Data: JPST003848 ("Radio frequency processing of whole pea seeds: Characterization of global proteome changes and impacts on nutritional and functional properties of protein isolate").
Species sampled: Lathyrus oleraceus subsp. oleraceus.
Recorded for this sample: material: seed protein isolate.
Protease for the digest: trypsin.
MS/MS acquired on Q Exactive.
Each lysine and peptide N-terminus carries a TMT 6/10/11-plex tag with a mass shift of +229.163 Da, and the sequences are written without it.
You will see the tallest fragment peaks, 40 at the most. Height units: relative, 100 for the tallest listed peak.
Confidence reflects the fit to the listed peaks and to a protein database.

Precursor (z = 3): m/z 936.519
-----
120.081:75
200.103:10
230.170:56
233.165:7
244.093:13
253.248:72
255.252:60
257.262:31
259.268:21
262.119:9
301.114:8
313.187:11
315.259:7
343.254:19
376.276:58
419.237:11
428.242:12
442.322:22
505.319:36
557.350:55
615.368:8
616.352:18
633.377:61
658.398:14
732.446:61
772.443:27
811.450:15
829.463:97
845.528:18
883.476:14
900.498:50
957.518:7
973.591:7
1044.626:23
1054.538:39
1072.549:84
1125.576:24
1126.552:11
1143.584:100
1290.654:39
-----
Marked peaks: 376.28 is y1 +K, 505.32 is y2 +E, 633.38 is y3 +Q, 732.45 is y4 +V, 845.53 is y5 +L, 973.59 is y6 +Q, 1044.63 is y7 +A, 343.25 is b1 +L, 442.32 is b2 +V, 557.35 is b3 +D, 658.40 is b4 +T, 772.44 is b5 +N, 829.46 is b6 +G, 900.50 is b7 +A, 957.52 is b8 +G, 1072.55 is b9 +D, 1143.58 is b10 +A, 1290.65 is b11 +F, 615.37 is y3-H2O, 616.35 is y3-NH3, 811.45 is b6-H2O, 883.48 is b7-NH3, 1054.54 is b9-H2O, 1125.58 is b10-H2O, 1126.55 is b10-NH3, 315.26 is a1, 200.10 is AQ internal, 244.09 is AGD internal, 262.12 is GGF internal, 301.11 is GAGD internal, 313.19 is LAQ internal, 120.08 is imm F, 230.17 is cleaved tag
Proposed sequence: LVDTNGAGDAFVGGFLAQLVQEK (confident, 99%)
Mods: only the fixed ones
Formula: C121[13C]8H205N29[15N]2O38
Calculated mass: 2806.5271 Da
Matched intensity: 84%
Cleavages seen: 18 of 22
Source protein: Adenosine kinase (KIW84_061963, A0A9D5A7P3)
Protein positions: 288-310
Protein's organism: Pisum sativum
Precursor neutral mass: 2806.535 Da
Order not shown by the fragments: V12-L16